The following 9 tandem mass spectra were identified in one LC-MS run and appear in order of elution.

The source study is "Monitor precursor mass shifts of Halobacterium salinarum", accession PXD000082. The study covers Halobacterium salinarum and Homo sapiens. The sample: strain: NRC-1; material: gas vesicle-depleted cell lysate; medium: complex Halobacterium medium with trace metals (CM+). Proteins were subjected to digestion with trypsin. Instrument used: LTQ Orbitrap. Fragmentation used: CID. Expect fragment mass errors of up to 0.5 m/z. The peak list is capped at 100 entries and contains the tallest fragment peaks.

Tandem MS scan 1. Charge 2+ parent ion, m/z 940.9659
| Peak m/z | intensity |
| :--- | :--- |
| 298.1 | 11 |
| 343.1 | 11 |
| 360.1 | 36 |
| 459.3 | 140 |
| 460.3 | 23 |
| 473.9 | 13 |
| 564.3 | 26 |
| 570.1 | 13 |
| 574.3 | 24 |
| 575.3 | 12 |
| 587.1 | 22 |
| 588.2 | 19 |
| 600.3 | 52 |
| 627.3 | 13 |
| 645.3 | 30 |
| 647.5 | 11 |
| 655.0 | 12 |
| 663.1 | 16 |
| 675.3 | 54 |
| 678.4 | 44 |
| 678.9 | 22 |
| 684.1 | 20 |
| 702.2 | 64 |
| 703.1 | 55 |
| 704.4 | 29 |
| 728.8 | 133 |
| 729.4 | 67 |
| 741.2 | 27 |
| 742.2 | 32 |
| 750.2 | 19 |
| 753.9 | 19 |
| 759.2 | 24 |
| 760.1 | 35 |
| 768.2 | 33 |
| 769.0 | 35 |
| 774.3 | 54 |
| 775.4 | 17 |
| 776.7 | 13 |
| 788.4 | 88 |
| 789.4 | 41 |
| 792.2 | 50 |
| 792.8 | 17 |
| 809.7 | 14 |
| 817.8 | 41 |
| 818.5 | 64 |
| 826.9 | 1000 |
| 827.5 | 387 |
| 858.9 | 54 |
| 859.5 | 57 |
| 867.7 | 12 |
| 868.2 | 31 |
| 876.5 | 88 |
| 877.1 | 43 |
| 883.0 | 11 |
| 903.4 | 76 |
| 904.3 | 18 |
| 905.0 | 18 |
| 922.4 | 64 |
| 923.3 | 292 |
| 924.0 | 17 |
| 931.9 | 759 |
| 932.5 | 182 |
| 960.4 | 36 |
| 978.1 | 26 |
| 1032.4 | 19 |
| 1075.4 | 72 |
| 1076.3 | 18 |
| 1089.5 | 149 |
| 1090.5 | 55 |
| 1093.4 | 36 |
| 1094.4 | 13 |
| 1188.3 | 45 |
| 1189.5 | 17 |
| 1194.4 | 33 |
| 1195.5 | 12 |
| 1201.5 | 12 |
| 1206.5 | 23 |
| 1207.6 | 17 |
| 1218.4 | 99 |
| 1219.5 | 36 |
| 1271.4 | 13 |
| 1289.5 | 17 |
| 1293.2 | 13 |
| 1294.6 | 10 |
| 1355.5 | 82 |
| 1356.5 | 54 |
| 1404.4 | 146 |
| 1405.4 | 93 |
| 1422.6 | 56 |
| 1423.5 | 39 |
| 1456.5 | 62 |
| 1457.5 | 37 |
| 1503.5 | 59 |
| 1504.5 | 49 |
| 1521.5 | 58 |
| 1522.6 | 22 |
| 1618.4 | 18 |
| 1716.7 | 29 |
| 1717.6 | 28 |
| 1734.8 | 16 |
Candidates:
- EVPVTHEGEDITDVNVK: near certain, 99%
Bonds covered: 12 of 16
Cleavage: one end was not made by the enzyme
Peak assignments:
826.9	y15^2
931.9	p-H2O^2
1089.5	y10
1404.4	b13-H2O
459.3	y4
728.8	y13^2
1218.4	y11
1405.4	b13-H2O iso1
876.5	y16^2
788.4	y7
1355.5	y12
903.4	y8
1075.4	b10-H2O
1456.5	y13
1521.5	b14
1422.6	b13
1090.5	y10 iso1
1356.5	y12 iso1
675.3	y6
774.3	b7-H2O
792.2	b7
1188.3	b11-H2O
678.4	y12^2
789.4	y7 iso1
1423.5	b13 iso1
1457.5	y13 iso1
360.1	y3
1093.4	b10
960.4	b9-H2O
1219.5	y11 iso1
645.3	b6-H2O
1716.7	b16-H2O
1717.6	b16-H2O iso1
574.3	y5
460.3	y4 iso1
1206.5	b11
1522.6	b14 iso1
1076.3	b10-H2O iso1
904.3	y8 iso1
775.4	b7-H2O iso1
1207.6	b11 iso1
1189.5	b11-H2O iso1
1094.4	b10 iso1
575.3	y5 iso1

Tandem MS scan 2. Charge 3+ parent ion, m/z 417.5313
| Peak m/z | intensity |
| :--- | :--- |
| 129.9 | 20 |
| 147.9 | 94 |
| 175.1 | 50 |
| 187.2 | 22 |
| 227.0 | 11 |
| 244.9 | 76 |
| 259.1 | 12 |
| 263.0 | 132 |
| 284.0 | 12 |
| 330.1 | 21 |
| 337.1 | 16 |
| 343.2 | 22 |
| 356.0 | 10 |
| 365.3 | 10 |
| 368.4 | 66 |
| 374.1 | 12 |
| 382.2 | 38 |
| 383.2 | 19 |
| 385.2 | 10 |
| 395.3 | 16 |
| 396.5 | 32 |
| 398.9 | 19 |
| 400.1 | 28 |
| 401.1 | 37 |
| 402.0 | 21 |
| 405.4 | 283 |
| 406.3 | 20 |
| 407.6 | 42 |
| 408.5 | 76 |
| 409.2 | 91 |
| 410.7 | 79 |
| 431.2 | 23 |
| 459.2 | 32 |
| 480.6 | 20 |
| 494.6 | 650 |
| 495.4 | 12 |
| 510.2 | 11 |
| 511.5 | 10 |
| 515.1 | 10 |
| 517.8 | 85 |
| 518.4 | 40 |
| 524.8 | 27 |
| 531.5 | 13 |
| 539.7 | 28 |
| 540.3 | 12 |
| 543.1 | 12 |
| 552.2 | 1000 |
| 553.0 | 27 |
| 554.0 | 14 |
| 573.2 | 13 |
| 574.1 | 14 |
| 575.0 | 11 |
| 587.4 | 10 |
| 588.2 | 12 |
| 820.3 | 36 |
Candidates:
- HALHDVFPADE: near certain, 99%
Bonds covered: 3 of 10
Cleavage: one end was not made by the enzyme
Peak assignments:
552.2	b10^2
494.6	b9^2
263.0	y2
147.9	y1
410.7	b7^2
244.9	y2-H2O
820.3	b7
129.9	y1-H2O

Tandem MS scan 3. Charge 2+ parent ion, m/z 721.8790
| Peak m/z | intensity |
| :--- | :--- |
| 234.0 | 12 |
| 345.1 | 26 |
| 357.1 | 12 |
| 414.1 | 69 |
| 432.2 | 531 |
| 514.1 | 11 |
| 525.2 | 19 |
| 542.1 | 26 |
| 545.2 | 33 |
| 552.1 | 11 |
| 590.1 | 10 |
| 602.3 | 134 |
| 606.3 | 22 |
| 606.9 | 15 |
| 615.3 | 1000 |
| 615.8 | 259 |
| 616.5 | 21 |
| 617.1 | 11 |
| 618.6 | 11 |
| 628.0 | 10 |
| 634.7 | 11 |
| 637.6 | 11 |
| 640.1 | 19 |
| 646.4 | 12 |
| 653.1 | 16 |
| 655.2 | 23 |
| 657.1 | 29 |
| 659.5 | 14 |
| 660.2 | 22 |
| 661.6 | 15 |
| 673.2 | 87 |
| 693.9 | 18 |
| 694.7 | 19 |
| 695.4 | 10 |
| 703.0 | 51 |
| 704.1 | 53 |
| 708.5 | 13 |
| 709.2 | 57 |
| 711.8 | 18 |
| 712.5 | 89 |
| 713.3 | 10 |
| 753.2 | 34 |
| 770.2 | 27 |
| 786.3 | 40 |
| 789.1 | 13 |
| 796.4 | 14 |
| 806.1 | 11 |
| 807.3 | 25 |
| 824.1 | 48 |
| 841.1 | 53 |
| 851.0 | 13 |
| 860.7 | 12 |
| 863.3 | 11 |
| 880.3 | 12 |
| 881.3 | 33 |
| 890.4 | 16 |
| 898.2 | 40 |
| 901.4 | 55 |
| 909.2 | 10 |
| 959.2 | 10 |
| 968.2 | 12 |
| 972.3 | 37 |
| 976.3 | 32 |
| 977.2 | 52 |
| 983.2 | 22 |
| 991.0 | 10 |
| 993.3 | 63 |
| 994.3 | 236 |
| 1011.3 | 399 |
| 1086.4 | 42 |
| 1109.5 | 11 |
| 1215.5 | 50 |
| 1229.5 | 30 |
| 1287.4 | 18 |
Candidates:
- LNENADLAGIPTSK: near certain, 99%
Bonds covered: 9 of 13
Cleavage: one end was not made by the enzyme
Peak assignments:
432.2	y4
1011.3	b10
994.3	b10-NH3
602.3	y6
712.5	p-H2O^2
673.2	y7
414.1	y4-H2O
993.3	b10-H2O
901.4	y9
841.1	b8
1215.5	y12
824.1	b8-NH3
1086.4	y11
898.2	b9
786.3	y8
972.3	y10
753.2	b7-NH3
545.2	y5
881.3	b9-NH3
657.1	b6
770.2	b7
542.1	b5
655.2	y7-H2O

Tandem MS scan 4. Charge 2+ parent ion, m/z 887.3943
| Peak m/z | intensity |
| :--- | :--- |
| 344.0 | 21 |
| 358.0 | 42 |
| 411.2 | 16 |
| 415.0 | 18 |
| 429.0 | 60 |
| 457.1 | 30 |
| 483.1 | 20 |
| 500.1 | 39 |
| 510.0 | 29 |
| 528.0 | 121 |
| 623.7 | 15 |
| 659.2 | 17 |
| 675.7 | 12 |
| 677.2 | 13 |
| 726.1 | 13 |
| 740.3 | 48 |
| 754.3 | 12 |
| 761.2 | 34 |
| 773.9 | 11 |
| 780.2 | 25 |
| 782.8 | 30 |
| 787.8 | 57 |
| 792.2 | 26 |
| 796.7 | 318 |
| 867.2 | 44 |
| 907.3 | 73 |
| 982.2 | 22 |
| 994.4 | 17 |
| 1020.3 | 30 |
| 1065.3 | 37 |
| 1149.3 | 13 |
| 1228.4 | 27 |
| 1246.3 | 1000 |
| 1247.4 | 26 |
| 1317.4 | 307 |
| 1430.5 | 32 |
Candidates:
- VDEIAPEIDDTDHAAY: near certain, 99%
Bonds covered: 10 of 15
Cleavage: one end was not made by the enzyme
Peak assignments:
1246.3	y11
796.7	b15^2
1317.4	y12
528.0	b5
907.3	y8
429.0	a4
867.2	b8
500.1	a5
761.2	b14^2
1430.5	y13
457.1	b4
1020.3	y9
510.0	b5-H2O
1228.4	y11-H2O
792.2	y7
1247.4	y11 iso1
780.2	y14^2
982.2	b9
344.0	b3
677.2	y6
754.3	b7

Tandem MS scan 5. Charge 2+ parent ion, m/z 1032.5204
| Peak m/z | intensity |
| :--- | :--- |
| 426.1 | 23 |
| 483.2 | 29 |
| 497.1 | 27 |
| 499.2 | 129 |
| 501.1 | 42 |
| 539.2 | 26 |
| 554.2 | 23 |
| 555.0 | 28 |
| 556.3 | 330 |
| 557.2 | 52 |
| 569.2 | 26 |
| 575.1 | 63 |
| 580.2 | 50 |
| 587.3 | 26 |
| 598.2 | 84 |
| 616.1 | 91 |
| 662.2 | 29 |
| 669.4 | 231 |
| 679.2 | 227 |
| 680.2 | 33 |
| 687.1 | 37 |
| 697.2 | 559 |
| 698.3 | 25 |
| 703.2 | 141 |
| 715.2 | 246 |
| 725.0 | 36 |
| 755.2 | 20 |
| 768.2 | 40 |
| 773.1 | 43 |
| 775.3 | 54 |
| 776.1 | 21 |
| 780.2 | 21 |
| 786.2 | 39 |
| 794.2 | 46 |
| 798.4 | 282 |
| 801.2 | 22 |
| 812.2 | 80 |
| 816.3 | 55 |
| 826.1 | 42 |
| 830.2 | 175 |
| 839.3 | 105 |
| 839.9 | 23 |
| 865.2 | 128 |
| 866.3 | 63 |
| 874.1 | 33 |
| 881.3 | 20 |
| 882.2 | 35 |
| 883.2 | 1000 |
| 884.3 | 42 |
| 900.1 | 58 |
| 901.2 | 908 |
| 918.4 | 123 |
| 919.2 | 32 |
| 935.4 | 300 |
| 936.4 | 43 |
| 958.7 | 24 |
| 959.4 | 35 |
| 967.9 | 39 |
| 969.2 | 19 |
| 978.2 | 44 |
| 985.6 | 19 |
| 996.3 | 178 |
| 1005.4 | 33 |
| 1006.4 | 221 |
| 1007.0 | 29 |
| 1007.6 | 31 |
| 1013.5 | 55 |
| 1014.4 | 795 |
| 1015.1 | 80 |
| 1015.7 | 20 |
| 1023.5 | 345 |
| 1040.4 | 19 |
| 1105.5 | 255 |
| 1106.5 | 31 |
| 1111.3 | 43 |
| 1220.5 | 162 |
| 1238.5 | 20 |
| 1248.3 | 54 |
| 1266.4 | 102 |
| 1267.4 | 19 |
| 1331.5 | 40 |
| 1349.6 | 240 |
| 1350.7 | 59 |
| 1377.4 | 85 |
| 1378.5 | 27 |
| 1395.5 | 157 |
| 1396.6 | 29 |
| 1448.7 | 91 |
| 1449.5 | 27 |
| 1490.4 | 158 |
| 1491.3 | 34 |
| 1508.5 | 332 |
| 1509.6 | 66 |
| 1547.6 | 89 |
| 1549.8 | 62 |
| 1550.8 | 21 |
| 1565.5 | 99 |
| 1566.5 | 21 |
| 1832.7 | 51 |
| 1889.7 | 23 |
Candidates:
- EVASGATVEDVAHEIGPGLGR: near certain, 99%
Bonds covered: 15 of 20
Cleavage: one end was not made by the enzyme
Peak assignments:
883.2	y18^2
697.2	b8-H2O
1023.5	p-H2O^2
1508.5	b15
556.3	y6
935.4	y9
798.4	y8
1105.5	y11
715.2	b8
1349.6	y13
669.4	y7
1006.4	y10
1220.5	y12
1395.5	b14
499.2	y5
918.4	y9-NH3 or y19^2
839.3	y17^2
1266.4	b13
1448.7	y14
616.1	b7
1547.6	b16-H2O
598.2	b7-H2O
1509.6	b15 iso1
1549.8	y15
1350.7	y13 iso1
816.3	a9
775.3	y15^2
557.2	y6 iso1
1832.7	b19
936.4	y9 iso1
967.9	y20^2
959.4	b10
1106.5	y11 iso1
1396.6	b14 iso1
497.1	b6-H2O
1449.5	y14 iso1
539.2	y6-NH3
698.3	b8-H2O iso1
426.1	b5-H2O
1550.8	y15 iso1
1238.5	a13
1040.4	b11-H2O
1267.4	b13 iso1

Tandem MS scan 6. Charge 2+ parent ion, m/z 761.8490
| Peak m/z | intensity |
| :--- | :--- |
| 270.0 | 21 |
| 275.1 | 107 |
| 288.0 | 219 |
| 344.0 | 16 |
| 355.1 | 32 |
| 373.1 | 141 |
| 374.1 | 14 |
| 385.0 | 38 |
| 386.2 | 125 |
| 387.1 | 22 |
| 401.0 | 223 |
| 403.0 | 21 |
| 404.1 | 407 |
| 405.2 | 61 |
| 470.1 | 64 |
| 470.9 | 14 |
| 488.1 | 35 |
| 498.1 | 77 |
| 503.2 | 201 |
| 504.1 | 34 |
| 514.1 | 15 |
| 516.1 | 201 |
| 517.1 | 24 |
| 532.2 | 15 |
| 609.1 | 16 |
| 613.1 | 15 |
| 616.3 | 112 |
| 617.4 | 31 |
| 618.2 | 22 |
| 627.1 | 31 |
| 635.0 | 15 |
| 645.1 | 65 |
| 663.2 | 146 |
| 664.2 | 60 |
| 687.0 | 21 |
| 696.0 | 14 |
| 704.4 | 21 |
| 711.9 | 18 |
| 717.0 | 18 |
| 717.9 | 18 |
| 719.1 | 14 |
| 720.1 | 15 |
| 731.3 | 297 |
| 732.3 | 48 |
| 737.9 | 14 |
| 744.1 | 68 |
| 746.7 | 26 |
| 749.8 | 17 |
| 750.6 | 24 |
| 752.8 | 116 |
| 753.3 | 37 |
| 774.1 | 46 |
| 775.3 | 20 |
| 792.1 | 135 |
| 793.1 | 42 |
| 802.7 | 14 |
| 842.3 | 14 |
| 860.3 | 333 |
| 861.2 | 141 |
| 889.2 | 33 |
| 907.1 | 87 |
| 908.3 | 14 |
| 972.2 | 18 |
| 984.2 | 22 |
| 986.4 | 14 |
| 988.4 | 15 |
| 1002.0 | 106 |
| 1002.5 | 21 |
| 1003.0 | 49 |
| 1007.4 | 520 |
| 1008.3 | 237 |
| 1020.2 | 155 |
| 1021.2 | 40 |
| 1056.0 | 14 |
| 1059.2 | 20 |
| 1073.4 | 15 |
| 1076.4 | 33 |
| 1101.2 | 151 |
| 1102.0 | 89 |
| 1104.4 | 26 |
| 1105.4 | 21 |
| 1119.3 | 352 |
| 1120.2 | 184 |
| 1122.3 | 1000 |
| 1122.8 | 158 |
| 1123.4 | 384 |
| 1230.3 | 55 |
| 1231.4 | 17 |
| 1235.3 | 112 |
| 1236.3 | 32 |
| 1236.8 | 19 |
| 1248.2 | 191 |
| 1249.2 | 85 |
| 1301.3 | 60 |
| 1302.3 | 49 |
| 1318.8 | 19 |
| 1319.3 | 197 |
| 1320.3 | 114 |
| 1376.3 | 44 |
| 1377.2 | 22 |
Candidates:
- N[+0.9840]GDIDFEDLVEAGK: near certain, 99%
Bonds covered: 12 of 13
Peak assignments:
1122.3	y10
1007.4	y9
404.1	y4
1119.3	b10
860.3	y8
731.3	y7
1008.3	y9 iso1
401.0	b4
288.0	b3
503.2	y5
516.1	b5
1319.3	b12
1248.2	b11
1120.2	b10 iso1
1020.2	b9
1101.2	b10-H2O
663.2	b6
373.1	a4
861.2	y8 iso1
792.1	b7
386.2	y4-H2O
752.8	p-H2O^2
1320.3	b12 iso1
1235.3	y11
616.3	y6
275.1	y3
1102.0	b10-H2O iso1
907.1	b8
1249.2	b11 iso1
498.1	b5-H2O
645.1	b6-H2O
405.2	y4 iso1
664.2	b6 iso1
1230.3	b11-H2O
732.3	y7 iso1
774.1	b7-H2O
1376.3	b13
793.1	b7 iso1
1021.2	b9 iso1
488.1	a5
889.2	b8-H2O
1236.3	y11 iso1
617.4	y6 iso1
1104.4	y10-H2O
517.1	b5 iso1
1377.2	b13 iso1
704.4	y13^2
270.0	b3-H2O

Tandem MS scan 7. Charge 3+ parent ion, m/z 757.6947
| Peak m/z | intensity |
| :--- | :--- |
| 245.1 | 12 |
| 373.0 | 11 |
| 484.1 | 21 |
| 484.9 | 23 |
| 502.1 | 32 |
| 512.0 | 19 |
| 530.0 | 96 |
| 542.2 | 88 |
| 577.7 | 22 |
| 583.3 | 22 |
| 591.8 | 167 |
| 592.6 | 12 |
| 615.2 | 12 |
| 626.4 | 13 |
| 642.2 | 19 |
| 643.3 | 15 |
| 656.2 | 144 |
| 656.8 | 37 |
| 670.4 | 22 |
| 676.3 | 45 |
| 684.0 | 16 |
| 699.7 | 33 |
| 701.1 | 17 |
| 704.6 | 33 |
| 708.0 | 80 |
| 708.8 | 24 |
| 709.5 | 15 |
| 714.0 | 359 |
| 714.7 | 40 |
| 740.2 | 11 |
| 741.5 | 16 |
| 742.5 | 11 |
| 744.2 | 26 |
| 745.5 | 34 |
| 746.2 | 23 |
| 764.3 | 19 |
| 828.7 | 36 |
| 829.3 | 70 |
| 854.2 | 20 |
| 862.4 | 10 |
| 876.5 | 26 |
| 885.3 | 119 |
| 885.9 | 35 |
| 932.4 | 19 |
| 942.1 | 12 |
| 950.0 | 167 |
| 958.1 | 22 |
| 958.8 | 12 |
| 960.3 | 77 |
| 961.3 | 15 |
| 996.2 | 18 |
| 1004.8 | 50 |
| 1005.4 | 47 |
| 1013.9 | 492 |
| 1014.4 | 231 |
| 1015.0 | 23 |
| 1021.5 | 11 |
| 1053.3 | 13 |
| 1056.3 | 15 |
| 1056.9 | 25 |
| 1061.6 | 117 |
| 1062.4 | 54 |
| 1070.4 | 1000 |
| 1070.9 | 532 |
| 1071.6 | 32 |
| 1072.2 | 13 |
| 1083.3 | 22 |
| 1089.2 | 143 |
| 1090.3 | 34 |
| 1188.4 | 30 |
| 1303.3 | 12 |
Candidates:
- M[+15.9949]EHLVDINDVESEEIEQLL: near certain, 99%
Bonds covered: 10 of 18
Cleavage: one end was not made by the enzyme
Peak assignments:
1070.4	b18^2
1013.9	b17^2
591.8	b10^2
950.0	b16^2
656.2	b11^2
885.3	b15^2
1061.6	b18-H2O^2
542.2	b9^2
828.7	b14^2
699.7	b12^2
502.1	y4
876.5	b15-H2O^2
484.9	b8^2
1083.3	b9

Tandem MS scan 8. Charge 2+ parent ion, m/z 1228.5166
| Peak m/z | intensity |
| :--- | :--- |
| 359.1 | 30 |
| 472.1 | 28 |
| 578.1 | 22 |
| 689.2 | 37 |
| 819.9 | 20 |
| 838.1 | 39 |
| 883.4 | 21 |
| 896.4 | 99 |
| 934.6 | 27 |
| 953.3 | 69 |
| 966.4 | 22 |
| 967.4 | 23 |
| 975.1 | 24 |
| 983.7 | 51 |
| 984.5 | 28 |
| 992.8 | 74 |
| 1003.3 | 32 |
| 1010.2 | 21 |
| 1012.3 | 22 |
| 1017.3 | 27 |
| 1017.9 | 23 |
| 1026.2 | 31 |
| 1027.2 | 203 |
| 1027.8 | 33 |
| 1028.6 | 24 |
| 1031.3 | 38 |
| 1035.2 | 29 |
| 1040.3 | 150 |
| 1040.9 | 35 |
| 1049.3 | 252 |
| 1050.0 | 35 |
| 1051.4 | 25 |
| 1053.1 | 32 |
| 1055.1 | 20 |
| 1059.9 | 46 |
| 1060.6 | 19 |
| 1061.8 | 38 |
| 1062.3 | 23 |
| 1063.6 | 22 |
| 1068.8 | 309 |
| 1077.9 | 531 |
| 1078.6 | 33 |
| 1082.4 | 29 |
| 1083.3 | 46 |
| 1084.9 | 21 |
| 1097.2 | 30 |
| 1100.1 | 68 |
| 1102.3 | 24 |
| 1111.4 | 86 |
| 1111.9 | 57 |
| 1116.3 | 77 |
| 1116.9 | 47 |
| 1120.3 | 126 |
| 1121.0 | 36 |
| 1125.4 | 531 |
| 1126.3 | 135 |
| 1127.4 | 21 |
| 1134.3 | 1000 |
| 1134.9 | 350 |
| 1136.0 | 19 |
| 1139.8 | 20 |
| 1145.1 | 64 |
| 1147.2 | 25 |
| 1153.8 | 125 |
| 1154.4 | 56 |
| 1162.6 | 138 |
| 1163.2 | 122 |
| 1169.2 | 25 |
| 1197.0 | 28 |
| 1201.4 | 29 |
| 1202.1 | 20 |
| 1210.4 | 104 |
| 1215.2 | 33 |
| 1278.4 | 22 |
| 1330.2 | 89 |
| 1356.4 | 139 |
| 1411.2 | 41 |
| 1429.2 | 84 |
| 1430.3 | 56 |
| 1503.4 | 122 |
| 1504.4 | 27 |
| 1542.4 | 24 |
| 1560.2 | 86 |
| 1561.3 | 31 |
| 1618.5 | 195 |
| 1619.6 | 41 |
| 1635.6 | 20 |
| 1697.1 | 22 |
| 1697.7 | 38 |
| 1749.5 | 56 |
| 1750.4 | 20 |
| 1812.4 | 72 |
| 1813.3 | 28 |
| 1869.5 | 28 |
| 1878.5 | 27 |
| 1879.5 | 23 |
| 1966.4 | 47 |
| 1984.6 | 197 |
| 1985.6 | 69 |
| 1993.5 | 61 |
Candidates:
- SFVEDEMDFDDVMHDGDIGIGL: near certain, 99%
Bonds covered: 19 of 21
Cleavage: one end was not made by the enzyme
Peak assignments:
1134.3	b20^2
1077.9	b19^2
1125.4	b20-H2O^2
1068.8	b19-H2O^2
1049.3	b18^2
1027.2	y10
1984.6	b17
1618.5	y15
1040.3	b18-H2O^2
1356.4	y13
1162.6	b21^2
1153.8	b21-H2O^2
1503.4	y14
896.4	y9
1330.2	b11
1560.2	b13
1111.4	y20^2
1429.2	b12
1812.4	b15
1985.6	b17 iso1
953.3	b8
1100.1	b9
1993.5	y18
1749.5	y16
1430.3	b12 iso1
1966.4	b17-H2O
1619.6	y15 iso1
1411.2	b12-H2O
838.1	b7
1061.8	y19^2
689.2	b6-H2O
1215.2	b10
1561.3	b13 iso1
359.1	y4
1813.3	b15 iso1
472.1	y5
1869.5	b16
1504.4	y14 iso1
1878.5	y17
1542.4	b13-H2O
1879.5	y17 iso1
578.1	b5
1750.4	y16 iso1

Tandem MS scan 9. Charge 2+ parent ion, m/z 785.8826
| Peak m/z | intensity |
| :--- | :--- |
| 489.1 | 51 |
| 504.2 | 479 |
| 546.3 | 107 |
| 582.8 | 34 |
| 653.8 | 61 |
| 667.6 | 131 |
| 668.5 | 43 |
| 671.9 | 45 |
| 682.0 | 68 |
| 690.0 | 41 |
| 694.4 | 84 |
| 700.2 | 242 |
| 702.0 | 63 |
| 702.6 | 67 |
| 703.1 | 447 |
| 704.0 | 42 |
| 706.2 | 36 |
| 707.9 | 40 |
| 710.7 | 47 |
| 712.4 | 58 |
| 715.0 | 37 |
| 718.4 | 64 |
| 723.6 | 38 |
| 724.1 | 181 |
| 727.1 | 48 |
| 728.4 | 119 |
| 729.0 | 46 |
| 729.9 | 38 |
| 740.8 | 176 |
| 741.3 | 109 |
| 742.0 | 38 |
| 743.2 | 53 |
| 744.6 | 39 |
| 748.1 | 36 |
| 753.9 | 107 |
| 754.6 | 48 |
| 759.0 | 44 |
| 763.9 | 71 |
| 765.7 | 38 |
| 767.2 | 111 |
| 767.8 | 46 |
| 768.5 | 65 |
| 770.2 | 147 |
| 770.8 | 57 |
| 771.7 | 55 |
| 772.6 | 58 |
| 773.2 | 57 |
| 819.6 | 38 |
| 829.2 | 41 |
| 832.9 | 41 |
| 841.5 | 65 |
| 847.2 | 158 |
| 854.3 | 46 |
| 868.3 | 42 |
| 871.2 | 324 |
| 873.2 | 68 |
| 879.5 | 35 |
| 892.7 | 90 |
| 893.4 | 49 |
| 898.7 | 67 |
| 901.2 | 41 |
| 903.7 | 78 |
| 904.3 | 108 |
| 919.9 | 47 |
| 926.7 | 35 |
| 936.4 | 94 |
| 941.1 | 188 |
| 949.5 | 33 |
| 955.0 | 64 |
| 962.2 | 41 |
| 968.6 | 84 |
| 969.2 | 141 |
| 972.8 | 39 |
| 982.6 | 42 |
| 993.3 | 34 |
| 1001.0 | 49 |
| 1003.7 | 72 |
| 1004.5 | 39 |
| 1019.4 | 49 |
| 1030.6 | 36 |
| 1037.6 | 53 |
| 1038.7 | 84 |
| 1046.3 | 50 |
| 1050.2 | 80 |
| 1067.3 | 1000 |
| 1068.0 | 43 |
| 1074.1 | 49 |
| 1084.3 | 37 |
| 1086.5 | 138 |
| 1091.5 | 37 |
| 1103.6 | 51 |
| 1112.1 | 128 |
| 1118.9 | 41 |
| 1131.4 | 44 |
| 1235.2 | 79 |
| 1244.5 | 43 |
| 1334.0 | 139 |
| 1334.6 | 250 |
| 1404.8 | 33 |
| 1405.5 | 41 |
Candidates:
- FFNAEDFPVPAVAF: near certain, 99%
Bonds covered: 4 of 13
Cleavage: one end was not made by the enzyme
Peak assignments:
1067.3	b9
504.2	y5
871.2	b7
1334.6	b12
700.2	y7
724.1	b6
847.2	y8
1050.2	b9-NH3
706.2	b6-H2O